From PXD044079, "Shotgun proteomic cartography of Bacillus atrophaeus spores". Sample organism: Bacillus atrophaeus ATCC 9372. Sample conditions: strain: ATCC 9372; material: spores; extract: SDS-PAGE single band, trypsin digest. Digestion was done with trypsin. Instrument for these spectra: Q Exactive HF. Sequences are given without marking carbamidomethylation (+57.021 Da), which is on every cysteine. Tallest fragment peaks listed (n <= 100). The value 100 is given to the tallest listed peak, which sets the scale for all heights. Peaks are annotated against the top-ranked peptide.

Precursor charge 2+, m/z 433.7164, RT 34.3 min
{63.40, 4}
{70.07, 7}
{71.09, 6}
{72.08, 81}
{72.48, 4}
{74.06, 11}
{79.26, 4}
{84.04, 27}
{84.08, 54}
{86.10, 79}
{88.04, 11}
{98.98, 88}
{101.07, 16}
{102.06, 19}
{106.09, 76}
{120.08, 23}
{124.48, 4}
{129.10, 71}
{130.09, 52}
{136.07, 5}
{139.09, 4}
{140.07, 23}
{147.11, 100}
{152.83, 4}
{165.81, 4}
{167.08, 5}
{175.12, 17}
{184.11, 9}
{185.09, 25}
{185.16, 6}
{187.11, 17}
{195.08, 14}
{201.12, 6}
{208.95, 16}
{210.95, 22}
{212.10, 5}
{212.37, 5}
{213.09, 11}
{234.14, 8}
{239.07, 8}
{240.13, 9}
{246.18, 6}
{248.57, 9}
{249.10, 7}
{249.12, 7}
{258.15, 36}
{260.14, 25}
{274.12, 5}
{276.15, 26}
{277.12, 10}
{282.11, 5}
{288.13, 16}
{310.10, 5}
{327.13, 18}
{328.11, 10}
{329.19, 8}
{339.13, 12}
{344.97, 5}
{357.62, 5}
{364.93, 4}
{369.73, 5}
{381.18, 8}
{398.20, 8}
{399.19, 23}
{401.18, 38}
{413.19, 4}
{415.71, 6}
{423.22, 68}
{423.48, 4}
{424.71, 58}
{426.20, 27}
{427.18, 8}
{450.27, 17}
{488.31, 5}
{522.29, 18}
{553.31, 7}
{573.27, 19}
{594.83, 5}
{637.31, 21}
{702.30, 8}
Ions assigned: 147.11 [y1], 276.15 [y2], 423.22 [y3], 522.29 [y4], 637.31 [y5], 129.10 [y1-H2O], 130.09 [y1-NH3], 258.15 [y2-H2O], 212.10 [b2-H2O], 213.09 [b2-NH3], 327.13 [b3-H2O], 328.11 [b3-NH3], 426.20 [b4-H2O], 427.18 [b4-NH3], 573.27 [b5-H2O], 101.07 [a1], 424.71 [precursor-H2O++], 72.08 [immonium V], 74.06 [immonium T], 84.04 [immonium E-H2O], 84.08 [immonium K-NH3], 88.04 [immonium D], 102.06 [immonium E], 120.08 [immonium F]
Potential peptides:
1) QTDVFEK: confident
Formula: C38H59N9O14 | Monoisotopic mass: 865.4181 Da | Mass error: +0.1 ppm | Explained intensity: 51% | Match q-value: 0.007 | Source protein: Glycosyltransferase (BATR1942_14760, A0ABM5M178) | Protein positions: 252-258 | Taxon: Bacillus atrophaeus | Observed mass: 865.418 Da